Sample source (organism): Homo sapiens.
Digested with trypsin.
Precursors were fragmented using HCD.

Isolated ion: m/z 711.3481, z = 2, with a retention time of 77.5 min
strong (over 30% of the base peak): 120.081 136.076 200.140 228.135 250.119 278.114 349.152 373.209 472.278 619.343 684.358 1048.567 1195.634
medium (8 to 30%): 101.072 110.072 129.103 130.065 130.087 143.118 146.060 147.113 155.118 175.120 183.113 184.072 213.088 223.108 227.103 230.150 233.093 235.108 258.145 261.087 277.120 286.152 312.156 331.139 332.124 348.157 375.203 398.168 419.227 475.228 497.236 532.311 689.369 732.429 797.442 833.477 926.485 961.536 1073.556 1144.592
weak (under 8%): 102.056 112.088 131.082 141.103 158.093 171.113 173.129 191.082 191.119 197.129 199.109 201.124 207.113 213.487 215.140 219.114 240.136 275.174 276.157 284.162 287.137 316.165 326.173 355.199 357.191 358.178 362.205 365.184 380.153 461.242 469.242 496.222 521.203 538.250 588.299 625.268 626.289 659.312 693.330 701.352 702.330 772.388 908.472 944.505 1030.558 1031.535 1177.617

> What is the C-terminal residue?
Lysine, K.

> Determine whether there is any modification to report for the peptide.
No modifications to list.

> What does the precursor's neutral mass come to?
1420.682 Da, calculated as (m/z − 1.00728) × 2.

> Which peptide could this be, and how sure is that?
NYAFEIPDVPEK (confident)

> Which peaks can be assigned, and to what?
{"y_1": 147.113, "y_2": 276.157, "y_3": 373.209, "y_4": 472.278, "y_6": 684.358, "y_7": 797.442, "y_8": 926.485, "y_9": 1073.556, "y_10": 1144.592, "b_2": 278.114, "b_3": 349.152, "b_4": 496.222, "b_5": 625.268, "y_1-H2O": 129.103, "y_1-NH3": 130.087, "y_2-H2O": 258.145, "y_3-H2O": 355.199, "y_8-H2O": 908.472, "b_2-NH3": 261.087, "b_3-H2O": 331.139, "b_3-NH3": 332.124, "a_2": 250.119, "int AF-CO": 191.119, "int VP": 197.129, "int PE-CO": 199.109, "int YA-CO": 207.113, "int PD": 213.088, "int AF": 219.114, "int PE": 227.103, "int YA": 235.108, "int FE": 277.120, "int PDV": 312.156, "int IPD": 326.173, "int AFE": 348.157, "int AFEI": 461.242, "int PDVPE": 538.250, "E immonium": 102.056, "F immonium": 120.081, "Y immonium": 136.076}
Likely interfering peptide: NLFSQTLSLGSQK (2+), giving b_2 228.135, y_2 275.174, y_3 362.205, b_3 375.203, y_4 419.227, y_5 532.311, y_6 619.343, y_7 732.429, y_8 833.477, y_9 961.536, y_10 1048.567, y_11 1195.634